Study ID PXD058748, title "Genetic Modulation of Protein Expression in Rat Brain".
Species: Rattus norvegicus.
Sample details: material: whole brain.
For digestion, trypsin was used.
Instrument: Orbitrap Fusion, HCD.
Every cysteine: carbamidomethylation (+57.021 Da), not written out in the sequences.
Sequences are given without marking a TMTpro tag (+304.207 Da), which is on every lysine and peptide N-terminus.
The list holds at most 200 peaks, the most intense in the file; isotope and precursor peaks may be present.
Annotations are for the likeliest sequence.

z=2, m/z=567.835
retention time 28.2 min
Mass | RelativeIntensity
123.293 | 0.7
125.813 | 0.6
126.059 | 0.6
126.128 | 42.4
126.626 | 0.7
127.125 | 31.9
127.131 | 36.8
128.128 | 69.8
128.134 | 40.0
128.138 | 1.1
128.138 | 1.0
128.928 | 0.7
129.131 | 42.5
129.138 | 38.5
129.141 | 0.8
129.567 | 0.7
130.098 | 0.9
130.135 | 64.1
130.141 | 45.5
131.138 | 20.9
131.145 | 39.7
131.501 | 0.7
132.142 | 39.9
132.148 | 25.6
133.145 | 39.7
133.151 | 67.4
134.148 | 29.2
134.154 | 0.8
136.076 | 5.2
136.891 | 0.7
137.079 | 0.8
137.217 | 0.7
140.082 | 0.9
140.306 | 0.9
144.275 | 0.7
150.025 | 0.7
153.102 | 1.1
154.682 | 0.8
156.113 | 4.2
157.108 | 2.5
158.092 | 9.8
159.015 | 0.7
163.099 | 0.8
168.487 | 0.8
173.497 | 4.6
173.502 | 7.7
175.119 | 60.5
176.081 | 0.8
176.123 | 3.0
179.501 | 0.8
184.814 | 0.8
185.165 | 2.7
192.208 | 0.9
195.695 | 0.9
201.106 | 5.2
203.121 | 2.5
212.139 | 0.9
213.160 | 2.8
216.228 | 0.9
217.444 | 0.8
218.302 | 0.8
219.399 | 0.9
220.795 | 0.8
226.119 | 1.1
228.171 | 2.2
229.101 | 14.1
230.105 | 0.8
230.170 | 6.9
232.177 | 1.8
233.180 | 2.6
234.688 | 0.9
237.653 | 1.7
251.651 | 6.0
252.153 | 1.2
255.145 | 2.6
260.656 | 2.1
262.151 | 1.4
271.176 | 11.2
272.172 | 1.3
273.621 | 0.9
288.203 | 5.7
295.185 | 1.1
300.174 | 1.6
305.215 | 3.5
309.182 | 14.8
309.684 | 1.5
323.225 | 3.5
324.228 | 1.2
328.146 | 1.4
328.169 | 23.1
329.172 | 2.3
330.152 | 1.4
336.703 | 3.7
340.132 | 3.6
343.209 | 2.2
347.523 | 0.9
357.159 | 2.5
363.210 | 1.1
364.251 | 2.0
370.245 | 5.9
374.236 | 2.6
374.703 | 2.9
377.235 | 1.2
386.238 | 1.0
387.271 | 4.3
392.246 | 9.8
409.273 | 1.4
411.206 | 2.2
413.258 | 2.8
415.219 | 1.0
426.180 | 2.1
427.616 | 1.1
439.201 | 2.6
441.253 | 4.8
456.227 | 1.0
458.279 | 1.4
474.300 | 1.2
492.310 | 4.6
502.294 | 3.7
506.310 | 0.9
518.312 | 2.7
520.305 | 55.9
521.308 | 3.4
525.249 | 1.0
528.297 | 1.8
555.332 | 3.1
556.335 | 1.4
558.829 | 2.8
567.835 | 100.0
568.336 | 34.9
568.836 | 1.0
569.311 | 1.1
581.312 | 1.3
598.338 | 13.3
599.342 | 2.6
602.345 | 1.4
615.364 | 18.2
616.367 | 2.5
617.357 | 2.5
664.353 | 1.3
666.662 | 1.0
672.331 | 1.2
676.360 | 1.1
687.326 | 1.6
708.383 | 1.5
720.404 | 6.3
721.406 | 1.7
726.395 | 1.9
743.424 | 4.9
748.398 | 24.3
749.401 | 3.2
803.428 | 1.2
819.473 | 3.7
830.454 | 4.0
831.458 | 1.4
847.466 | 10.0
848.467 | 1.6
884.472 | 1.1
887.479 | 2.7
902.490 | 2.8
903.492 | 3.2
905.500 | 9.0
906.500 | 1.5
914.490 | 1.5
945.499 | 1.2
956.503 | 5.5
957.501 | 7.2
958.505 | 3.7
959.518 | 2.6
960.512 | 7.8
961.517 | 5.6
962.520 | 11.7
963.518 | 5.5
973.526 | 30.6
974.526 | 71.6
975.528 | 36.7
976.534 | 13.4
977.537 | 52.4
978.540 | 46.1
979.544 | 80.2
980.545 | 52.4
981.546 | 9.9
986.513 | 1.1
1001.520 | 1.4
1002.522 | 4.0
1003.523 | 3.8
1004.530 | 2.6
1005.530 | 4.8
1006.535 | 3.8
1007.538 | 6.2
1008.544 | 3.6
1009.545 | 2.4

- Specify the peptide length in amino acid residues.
  Its length is 7 residues.

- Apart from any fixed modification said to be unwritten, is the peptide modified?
  Nope.

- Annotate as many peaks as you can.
  567.835 precursor^2
128.128 reporter
133.151 reporter
130.135 reporter
175.119 y1
520.305 b2
130.141 reporter
129.131 reporter
126.128 reporter
128.134 reporter
132.142 reporter
131.145 reporter
133.145 reporter
129.138 reporter
127.131 reporter
568.336 precursor^2 isotope
127.125 reporter
134.148 reporter
132.148 reporter
748.398 b4
328.169 int(PMV)
131.138 reporter
615.364 y5
598.338 y5-NH3
271.176 y2-NH3
847.466 b5
158.092 y1-NH3
392.246 b1
720.404 a4
370.245 y3-NH3
288.203 y2
743.424 y6
441.253 int(PMVL)
492.310 a2
387.271 y3
819.473 a5
502.294 b2-H2O
305.215 cleaved tag
521.308 b2 isotope
749.401 b4 isotope
176.123 y1 isotope
558.829 precursor-H2O^2
518.312 y4
599.342 y5-NH3 isotope
157.108 y1-H2O
617.357 b3
357.159 int(QPM)
616.367 y5 isotope
329.172 int(PMV) isotope
364.251 a1
726.395 y6-NH3
721.406 a4 isotope
848.467 b5 isotope
128.138 reporter
456.227 int(QPMV)
568.836 precursor^2 2nd isotope
128.138 reporter
129.141 reporter
134.154 reporter

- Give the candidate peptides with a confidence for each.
  SQPMVLR
Match probability: 99%
Could also be: -

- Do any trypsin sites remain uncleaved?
  No, none.

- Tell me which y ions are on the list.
  y1, y2, y3, y4, y5 and y6.

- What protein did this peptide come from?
  Ras/Rap GTPase-activating protein SynGAP (Syngap1, Q9QUH6), residues 743 to 749.